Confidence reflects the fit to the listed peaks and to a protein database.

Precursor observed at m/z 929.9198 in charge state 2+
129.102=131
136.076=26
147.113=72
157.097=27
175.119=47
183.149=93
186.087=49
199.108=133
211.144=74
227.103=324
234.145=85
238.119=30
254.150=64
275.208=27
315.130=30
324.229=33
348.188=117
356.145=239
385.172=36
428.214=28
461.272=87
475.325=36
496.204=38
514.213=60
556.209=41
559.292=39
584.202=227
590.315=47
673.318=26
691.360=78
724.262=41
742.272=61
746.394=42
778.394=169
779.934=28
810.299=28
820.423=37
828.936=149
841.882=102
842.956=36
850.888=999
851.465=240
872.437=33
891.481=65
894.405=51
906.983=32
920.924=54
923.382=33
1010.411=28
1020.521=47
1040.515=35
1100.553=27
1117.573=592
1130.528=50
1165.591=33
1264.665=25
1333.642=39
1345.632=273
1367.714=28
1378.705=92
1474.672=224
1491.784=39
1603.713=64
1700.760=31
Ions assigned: 147.113 is y1 +K, 234.145 is y2 +S, 348.188 is y3 +N, 461.272 is y4 +I, 590.315 is y5 +E, 691.360 is y6 +T, 778.394 is y7 +S, 891.481 is y8 +L, 1020.521 is y9 +E, 1117.573 is y10 +P, 559.292 is y10++, 1345.632 is y11 +C[Nethylmaleimide], 673.318 is y11++, 1474.672 is y12 +E, 1603.713 is y13 +E, 1700.760 is y14 +P, 850.888 is y14++, 894.405 is y15++ +S, 385.172 is b4, 514.213 is b5 +E, 742.272 is b6 +C[Nethylmaleimide], 129.102 is y1-H2O, 1100.553 is y10-NH3, 841.882 is y14-H2O++, 238.119 is b3-H2O, 496.204 is b5-H2O, 724.262 is b6-H2O, 920.924 is p-H2O++, 199.108 is PE-CO internal, 227.103 is PE internal, 356.145 is PEE internal, 584.202 is PEEC[Nethylmaleimide] internal, 810.299 is PEEC[Nethylmaleimide]PE internal
Sequence: ASPEEC[Nethylmaleimide]PELSTEINSK [firm]
Chemical formula: C77H123N19O32S | Intensity explained: 74% | Bonds covered: 15 of 15 | Precursor neutral mass: 1857.825 Da | Stretches of unproven order: none

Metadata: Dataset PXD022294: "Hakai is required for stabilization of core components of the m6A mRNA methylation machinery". Sample source (organism): Drosophila melanogaster. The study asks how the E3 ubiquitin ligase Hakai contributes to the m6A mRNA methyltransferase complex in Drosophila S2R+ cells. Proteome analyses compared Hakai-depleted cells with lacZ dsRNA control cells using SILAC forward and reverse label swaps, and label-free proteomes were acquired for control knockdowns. Recorded for this sample: strain: S2R+; material: cells; genotype: control knockdown (lacZ dsRNA). Protein cleavage by trypsin. Instrument: Q Exactive Plus (fragmentation by HCD).